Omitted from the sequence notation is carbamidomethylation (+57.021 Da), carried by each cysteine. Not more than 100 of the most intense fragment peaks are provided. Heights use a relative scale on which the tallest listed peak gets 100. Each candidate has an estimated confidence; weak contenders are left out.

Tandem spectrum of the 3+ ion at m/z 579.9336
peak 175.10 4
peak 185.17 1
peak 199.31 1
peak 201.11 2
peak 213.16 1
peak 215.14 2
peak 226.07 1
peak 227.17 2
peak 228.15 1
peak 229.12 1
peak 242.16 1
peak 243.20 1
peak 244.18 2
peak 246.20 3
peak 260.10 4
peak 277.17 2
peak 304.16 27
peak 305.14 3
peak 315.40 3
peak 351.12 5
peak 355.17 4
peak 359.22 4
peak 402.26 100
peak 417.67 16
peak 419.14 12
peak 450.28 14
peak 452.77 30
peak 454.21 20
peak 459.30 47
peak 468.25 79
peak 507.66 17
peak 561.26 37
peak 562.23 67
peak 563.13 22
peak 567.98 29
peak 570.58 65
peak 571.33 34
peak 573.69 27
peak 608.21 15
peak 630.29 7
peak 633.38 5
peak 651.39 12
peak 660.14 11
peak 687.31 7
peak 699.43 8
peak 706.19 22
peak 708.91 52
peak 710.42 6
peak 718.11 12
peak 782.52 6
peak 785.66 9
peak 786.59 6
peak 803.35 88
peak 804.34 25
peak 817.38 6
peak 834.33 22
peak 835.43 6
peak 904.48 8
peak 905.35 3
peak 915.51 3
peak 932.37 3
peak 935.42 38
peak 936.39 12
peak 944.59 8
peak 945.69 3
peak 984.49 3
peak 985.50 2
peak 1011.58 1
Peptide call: RDGSVDGFTPMGVDER (confident, 99%)
PTMs: none
Calculated monoisotopic mass: 1736.7788 Da
Matched intensity: 62%
Neutral mass: 1736.779 Da
Order not fixed by the main ion series: R1-D6, M11-V13
Ions assigned: 175.10 (y(1)); 244.18 (a(2)); 304.16 (y(2)); 402.26 (y(7)++); 417.67 (b(8)++); 419.14 (y(3)); 452.77 (y(8)++); 459.30 (b(9)-H2O++); 468.25 (b(9)++); 507.66 (b(10)-H2O++); 573.69 (b(11)-NH3++ or b(11)-H2O++); 630.29 (b(6)); 651.39 (b(13)-H2O++); 660.14 (b(13)++); 687.31 (b(7)); 706.19 (y(6)); 708.91 (b(14)-H2O++); 718.11 (b(14)++); 803.35 (y(7)); 804.34 (y(7) iso1); 834.33 (b(8)); 835.43 (b(8) iso1); 904.48 (y(8)); 905.35 (y(8) iso1); 935.42 (b(9)); 936.39 (b(9) iso1)

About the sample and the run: The material is from Arabidopsis thaliana. The peptides result from digestion with trypsin. The peptides were measured on LTQ Orbitrap Velos. Fragment masses are of low resolution, good to about 0.5 m/z.